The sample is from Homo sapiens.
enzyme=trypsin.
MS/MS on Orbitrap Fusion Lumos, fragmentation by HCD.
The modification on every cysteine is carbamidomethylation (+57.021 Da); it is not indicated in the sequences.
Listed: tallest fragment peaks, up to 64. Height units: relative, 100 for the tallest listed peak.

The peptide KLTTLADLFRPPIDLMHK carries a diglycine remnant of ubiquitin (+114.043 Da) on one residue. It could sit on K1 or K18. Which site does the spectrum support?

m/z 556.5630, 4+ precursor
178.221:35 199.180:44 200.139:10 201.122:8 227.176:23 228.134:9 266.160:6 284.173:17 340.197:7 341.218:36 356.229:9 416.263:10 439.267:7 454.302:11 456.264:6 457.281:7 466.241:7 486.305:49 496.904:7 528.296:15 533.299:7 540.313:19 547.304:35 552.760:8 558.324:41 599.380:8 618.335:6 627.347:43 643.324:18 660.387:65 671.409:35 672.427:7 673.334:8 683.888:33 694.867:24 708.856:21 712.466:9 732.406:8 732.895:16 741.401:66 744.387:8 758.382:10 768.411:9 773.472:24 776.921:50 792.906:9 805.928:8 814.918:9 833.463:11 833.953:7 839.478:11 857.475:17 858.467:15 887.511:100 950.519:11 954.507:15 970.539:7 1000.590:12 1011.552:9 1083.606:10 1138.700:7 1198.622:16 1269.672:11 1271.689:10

The modification must be on K1, not on K18, to fit y10^2+ at 627.347, y12^2+ at 741.401 and y13^2+ at 776.921. K1 is the modified position, so the peptide reads K(+114.04)LTTLADLFRPPIDLMHK.

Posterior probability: 99%
Explained peaks: {"266.160": "y2-H2O", "284.173": "y2", "356.229": "b2", "439.267": "b3-H2O", "456.264": "y11^3+", "457.281": "b3", "528.296": "y4", "540.313": "b4-H2O", "558.324": "b4", "618.335": "y10-H2O^2+", "627.347": "y10^2+", "643.324": "y5", "671.409": "b5", "683.888": "y11^2+", "732.895": "y12-NH3^2+", "741.401": "y12^2+", "768.411": "y13-NH3^2+", "776.921": "y13^2+", "833.463": "y14^2+", "857.475": "b7", "950.519": "y8"}